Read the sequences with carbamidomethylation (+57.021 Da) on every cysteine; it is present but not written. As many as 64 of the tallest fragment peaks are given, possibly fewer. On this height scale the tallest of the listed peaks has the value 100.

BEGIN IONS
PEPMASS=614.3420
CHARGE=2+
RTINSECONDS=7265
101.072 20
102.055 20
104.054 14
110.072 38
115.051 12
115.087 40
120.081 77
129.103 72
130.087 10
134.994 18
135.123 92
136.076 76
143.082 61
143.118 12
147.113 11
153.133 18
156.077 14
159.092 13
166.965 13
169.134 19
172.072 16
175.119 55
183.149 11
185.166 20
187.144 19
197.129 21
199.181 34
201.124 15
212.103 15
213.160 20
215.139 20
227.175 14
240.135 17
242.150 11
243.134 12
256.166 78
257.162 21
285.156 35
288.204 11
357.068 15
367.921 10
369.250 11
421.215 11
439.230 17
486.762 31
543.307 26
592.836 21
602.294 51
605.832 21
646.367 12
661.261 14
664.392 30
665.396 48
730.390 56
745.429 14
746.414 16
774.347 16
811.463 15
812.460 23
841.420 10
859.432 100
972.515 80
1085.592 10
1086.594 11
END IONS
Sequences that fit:
1. [+43.0058]-VIIEKYYTR, 99%
Modifications: carbamylation on the N-terminus | Elemental formula: C57H90N14O16 | Calculated monoisotopic mass: 1226.6659 Da | Error: +2.9 ppm | From protein: Small ribosomal subunit protein eS17 (RPS17, P08708) | Position in protein: 15-23 | Species: Homo sapiens
Interpreted peaks:
y1	175.119
y3	439.230
y4	602.294
y5	730.390
y6	859.432
y7	972.515
y7^2	486.762
y8	1085.592
y8^2	543.307
b1	143.082
b2	256.166
b3	369.250
y6-18	841.420
a1	115.087
precursor-17^2	605.832
II-28 internal	199.181
IE-28 internal	215.139
II internal	227.175
IE internal	243.134
immonium E	102.055
immonium Y	136.076
y8 M+1	1086.594

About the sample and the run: Sample species: Homo sapiens. Proteomic profiling of the brain-metastatic breast cancer cell line 231-BR, looking for biomarkers and therapeutic targets of brain metastasis. The runs appear to be fractions or samples (S1-S4) with replicate injections. The protein sample was treated with trypsin for digestion. Which fragmentation method? HCD.